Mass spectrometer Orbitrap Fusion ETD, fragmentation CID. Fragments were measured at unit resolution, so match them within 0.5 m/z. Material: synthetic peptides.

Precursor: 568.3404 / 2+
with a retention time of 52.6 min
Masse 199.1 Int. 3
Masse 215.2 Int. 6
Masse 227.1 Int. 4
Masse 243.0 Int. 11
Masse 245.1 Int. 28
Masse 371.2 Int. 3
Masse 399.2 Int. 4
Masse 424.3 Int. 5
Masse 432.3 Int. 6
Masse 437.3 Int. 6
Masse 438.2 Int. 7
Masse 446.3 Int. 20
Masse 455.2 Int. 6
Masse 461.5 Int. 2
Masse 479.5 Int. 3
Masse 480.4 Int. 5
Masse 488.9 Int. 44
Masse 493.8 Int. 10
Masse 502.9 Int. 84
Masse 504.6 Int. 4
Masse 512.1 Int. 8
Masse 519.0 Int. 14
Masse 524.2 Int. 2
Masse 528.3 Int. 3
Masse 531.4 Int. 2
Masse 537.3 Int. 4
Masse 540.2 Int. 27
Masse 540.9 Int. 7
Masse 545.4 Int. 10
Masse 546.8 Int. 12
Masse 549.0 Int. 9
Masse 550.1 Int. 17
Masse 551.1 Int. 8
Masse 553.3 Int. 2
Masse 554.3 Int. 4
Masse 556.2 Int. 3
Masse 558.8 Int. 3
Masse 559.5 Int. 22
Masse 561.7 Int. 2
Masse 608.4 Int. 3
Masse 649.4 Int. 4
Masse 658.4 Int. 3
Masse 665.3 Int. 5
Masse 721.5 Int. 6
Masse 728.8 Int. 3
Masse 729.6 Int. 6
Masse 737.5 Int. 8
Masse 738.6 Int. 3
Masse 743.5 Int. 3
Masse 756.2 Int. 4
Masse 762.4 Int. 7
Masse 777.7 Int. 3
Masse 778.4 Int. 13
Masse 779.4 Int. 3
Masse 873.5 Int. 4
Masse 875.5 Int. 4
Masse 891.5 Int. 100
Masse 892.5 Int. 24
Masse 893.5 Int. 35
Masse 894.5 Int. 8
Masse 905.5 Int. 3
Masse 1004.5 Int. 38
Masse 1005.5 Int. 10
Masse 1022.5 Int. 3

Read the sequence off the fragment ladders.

At charge 2+, a precursor m/z of 568.3404 gives a neutral mass of 1134.666 Da.

y series | from C-terminus | start H2O + H+ (19.018):
y2 245.1: +226.1 = tentatively E + P, or L/I + L/I, order unknown
y? 608.4: +363.3 = unidentified residues
y? 737.5: +129.1 = E
y? 893.5: +156.0 = tentatively R, or G + V, order unknown
y? 1022.5: +129.0 = E
The gap from the last y ion to the whole peptide (MH+) is 113.2, which corresponds to L/I

b-ion ladder, read starting at the N-terminus, from a single proton (1.007):
b2 243.0: +242.0 = tentatively E + L/I, or K/Q + N, order unknown
b? 399.2: +156.2 = tentatively R, or G + V, order unknown
b? 528.3: +129.1 = E
b? 665.3: +137.0 = H
b? 778.4: +113.1 = L/I
b? 891.5: +113.1 = L/I
b? 1004.5: +113.0 = L/I
MH+ - H2O - last b ion: 113.2 = L/I

Together the steps give LE[156.2 Da]EHLLLL, with each open stretch written as its mass. L stands for leucine or isoleucine, which have the same mass.

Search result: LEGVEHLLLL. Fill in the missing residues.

GV accounts for the 156.2 gap (calc. 156.090).
Its calculated mass is 1134.665 Da, and the precursor gives 1134.666.

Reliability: 99%
Assigned peaks: 245.1: y2, 608.4: y5, 737.5: y6, 893.5: y8, 1022.5: y9, 512.1: y9++, 243.0: b2, 399.2: b4, 528.3: b5, 665.3: b6, 778.4: b7, 891.5: b8, 446.3: b8++, 1004.5: b9, 227.1: y2-H2O, 875.5: y8-H2O, 873.5: b8-H2O, 215.2: a2, 371.2: a4, 502.9: b9++ or y9-H2O++, 559.5: precursor-H2O++, 738.6: y6 13C, 779.4: b7 13C, 892.5: b8 13C, 894.5: y8 13C, 1005.5: b9 13C